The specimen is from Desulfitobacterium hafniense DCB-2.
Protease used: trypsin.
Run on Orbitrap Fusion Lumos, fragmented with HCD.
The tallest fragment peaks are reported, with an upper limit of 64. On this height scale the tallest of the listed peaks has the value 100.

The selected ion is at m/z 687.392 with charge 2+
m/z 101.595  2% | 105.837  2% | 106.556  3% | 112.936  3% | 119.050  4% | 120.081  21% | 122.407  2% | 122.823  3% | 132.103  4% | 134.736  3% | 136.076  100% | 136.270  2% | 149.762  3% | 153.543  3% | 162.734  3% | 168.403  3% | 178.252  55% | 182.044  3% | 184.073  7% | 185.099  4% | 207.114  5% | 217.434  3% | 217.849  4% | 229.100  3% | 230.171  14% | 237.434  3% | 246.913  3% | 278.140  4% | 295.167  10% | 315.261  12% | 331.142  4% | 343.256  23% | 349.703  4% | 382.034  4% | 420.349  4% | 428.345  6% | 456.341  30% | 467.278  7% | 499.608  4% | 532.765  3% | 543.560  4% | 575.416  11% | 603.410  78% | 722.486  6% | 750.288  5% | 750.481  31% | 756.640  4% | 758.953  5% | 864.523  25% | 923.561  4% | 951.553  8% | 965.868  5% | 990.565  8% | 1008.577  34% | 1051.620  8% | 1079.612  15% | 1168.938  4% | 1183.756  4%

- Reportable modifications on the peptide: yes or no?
  Yes; a TMT 6/10/11-plex tag on the N-terminus.

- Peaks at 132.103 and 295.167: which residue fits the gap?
  gap=163.064; residue=tyrosine (Y); residue mass=163.063

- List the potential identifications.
  [TMT6plex]-LLFFNSGAYL
Confidence in the match: 0.99
Next best: none close

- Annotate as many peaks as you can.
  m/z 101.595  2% ? | 105.837  2% ? | 106.556  3% ? | 112.936  3% ? | 119.050  4% ? | 120.081  21% F immonium | 122.407  2% ? | 122.823  3% ? | 132.103  4% y1+ | 134.736  3% ? | 136.076  100% Y immonium | 136.270  2% ? | 149.762  3% ? | 153.543  3% ? | 162.734  3% ? | 168.403  3% ? | 178.252  55% ? | 182.044  3% ? | 184.073  7% ? | 185.099  4% ? | 207.114  5% ? | 217.434  3% ? | 217.849  4% ? | 229.100  3% ? | 230.171  14% whole tag | 237.434  3% ? | 246.913  3% ? | 278.140  4% ? | 295.167  10% y2+ | 315.261  12% a1+ | 331.142  4% ? | 343.256  23% b1+ | 349.703  4% ? | 382.034  4% ? | 420.349  4% ? | 428.345  6% a2+ | 456.341  30% b2+ | 467.278  7% ? | 499.608  4% ? | 532.765  3% ? | 543.560  4% ? | 575.416  11% a3+ | 603.410  78% b3+ | 722.486  6% a4+ | 750.288  5% ? | 750.481  31% b4+ | 756.640  4% ? | 758.953  5% ? | 864.523  25% b5+ | 923.561  4% a6+ | 951.553  8% b6+ | 965.868  5% ? | 990.565  8% b7-H2O+ | 1008.577  34% b7+ | 1051.620  8% a8+ | 1079.612  15% b8+ | 1168.938  4% ? | 1183.756  4% ?

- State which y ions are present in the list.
  y1 and y2.

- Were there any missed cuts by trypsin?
  Zero.